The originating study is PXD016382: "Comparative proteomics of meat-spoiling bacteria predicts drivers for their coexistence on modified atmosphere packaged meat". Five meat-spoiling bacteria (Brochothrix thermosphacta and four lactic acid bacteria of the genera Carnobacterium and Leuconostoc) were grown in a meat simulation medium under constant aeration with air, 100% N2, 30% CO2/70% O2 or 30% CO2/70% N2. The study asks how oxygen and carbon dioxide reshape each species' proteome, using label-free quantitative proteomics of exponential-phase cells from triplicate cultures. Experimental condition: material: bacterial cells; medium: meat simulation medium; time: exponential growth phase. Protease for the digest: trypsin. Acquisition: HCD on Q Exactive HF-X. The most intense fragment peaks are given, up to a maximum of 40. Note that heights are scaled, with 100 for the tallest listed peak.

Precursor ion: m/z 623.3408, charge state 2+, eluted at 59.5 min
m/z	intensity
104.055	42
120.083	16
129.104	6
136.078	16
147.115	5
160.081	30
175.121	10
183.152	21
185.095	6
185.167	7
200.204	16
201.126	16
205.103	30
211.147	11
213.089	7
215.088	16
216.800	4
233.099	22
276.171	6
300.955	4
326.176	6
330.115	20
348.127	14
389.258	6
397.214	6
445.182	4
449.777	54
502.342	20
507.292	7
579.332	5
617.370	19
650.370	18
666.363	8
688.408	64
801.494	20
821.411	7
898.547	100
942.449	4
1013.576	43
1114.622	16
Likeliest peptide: MTDPIADLLTR
Posterior probability: 99%
Close rivals: none
Mods: none
Calculated monoisotopic mass: 1244.6435 Da
Precursor mass error: +18.9 ppm
Backbone bonds with an ion: 10 of 10
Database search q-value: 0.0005
Specificity: one end was not made by the enzyme
Matched peaks:
175.121 → y(1)
276.171 → y(2)
389.258 → y(3)
502.342 → y(4)
617.370 → y(5)
688.408 → y(6)
801.494 → y(7)
898.547 → y(8)
449.777 → y(8)²⁺
1013.576 → y(9)
507.292 → y(9)²⁺
1114.622 → y(10)
233.099 → b(2)
348.127 → b(3)
445.182 → b(4)
215.088 → b(2)-H2O
330.115 → b(3)-H2O
205.103 → a(2)
183.152 → int(PI-CO)
185.095 → int(DP-CO)
211.147 → int(PI)
213.089 → int(DP)
326.176 → int(DPI)
397.214 → int(DPIA)
104.055 → imm(M)